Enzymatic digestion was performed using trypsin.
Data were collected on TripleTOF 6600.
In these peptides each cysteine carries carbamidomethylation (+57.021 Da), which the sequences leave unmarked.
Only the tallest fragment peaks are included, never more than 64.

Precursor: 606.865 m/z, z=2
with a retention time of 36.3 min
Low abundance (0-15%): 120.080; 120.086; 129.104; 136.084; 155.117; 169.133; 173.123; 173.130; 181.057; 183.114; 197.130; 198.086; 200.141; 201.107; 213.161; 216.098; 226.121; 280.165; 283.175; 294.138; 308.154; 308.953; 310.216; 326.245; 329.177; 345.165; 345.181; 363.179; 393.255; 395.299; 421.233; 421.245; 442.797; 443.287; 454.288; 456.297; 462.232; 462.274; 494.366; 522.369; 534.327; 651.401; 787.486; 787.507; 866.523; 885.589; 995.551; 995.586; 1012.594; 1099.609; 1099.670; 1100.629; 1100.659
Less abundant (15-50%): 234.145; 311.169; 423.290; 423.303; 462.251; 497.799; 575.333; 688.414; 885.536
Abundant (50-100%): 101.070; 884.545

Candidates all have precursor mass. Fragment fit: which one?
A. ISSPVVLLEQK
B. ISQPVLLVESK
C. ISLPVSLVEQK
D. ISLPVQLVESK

Option: B; peptide: ISQPVLLVESK.

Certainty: 0.99
Fragment annotation: 101.070 (Q immonium); 129.104 (y1-H2O); 169.133 (internal PV-CO); 173.130 (a2); 183.114 (b2-H2O); 197.130 (internal PV); 198.086 (internal SQ-H2O); 213.161 (internal VL); 216.098 (internal SQ); 226.121 (internal QP); 234.145 (y2); 311.169 (b3-H2O); 326.245 (internal VLL); 329.177 (b3); 345.181 (y3-H2O); 363.179 (y3); 423.290 (internal PVLL); 462.251 (y4); 497.799 (y9-H2O^2); 575.333 (y5); 651.401 (internal PVLLVE); 688.414 (y6); 787.486 (y7); 866.523 (y8-H2O); 884.545 (y8); 885.536 (y8 iso1); 995.586 (y9-NH3); 1012.594 (y9); 1099.609 (y10); 1100.629 (y10 iso1)